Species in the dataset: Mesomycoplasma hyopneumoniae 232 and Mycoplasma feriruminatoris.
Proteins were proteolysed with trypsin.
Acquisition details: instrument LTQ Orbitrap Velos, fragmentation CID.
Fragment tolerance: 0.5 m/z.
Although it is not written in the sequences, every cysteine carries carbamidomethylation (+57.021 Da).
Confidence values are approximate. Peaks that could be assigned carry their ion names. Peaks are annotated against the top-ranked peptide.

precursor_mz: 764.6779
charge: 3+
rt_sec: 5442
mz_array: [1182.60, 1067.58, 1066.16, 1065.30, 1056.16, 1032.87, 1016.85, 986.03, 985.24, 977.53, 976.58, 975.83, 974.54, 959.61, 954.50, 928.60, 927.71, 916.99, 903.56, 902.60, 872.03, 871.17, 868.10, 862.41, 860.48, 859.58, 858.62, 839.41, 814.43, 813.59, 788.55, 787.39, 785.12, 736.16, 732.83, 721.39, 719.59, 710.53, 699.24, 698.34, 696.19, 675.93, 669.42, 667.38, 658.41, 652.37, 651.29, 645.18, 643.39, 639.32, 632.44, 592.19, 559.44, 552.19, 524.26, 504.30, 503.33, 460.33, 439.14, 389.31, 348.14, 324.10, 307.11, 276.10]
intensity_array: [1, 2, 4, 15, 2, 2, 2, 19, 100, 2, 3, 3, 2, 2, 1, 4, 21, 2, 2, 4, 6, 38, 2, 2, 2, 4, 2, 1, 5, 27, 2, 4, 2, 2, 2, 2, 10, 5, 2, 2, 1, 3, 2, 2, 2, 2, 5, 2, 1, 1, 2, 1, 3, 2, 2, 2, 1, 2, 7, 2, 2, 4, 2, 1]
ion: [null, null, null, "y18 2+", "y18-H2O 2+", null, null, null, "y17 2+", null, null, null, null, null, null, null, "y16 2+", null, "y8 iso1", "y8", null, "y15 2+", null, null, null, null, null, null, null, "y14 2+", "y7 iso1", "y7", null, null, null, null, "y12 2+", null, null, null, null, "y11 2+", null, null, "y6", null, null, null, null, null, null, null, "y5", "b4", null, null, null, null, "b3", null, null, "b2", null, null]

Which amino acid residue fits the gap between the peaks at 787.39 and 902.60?
It works out to 115.21, which fits aspartate (D) (residue mass 115.03).

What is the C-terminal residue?
Lysine, i.e. K.

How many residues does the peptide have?
It contains 19 residues.

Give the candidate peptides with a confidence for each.
YCDIDGMSRYEDEVVAELK
How sure: 99%